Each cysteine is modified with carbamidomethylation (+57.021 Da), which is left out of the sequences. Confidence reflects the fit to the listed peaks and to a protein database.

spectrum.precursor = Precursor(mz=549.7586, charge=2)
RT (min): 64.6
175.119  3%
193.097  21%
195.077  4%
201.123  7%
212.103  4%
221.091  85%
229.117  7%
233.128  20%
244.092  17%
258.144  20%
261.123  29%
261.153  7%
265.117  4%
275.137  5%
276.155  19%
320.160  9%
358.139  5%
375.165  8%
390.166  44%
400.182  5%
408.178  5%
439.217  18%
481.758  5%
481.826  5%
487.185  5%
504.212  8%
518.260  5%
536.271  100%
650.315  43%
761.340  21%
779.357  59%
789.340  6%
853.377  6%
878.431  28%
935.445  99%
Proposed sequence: YGVENPYEK, 0.99
PTMs: none | Formula: C50H71N11O17 | Monoisotopic mass: 1097.5029 Da | Backbone bonds with an ion: 7 of 8 | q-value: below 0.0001 | Protein match: Adenylosuccinate lyase (purB, Q9I0K9) | Residues: 397-405 | Protein's organism: Pseudomonas aeruginosa | Order not fixed by the main ion series: E8-K9
Ions assigned: y4 = 536.271; y8 = 935.445; b2 = 221.091; y6 = 779.357; int. PYE = 390.166; y5 = 650.315; int. PY = 261.123; y7 = 878.431; y6-H2O = 761.340; a2 = 193.097; y2-H2O = 258.144; int. PY-CO = 233.128; y2 = 276.155; y3 = 439.217; int. EN = 244.092; b3 = 320.160; int. NPY = 375.165; int. ENPY = 504.212; int. VE-CO = 201.123; int. VE = 229.117; int. GVEN = 400.182; y4-H2O = 518.260; int. NP = 212.103

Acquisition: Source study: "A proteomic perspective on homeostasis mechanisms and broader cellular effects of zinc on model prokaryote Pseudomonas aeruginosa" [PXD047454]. Derived from Pseudomonas aeruginosa PAO1. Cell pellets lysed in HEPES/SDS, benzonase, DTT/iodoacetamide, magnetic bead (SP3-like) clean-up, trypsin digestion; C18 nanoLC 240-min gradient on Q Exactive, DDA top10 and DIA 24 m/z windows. Conditions of this sample: material: cells; medium: M9 minimal medium; time: 16 h (mid-log phase). The proteins were cleaved with trypsin. Instrument for these spectra: Q Exactive.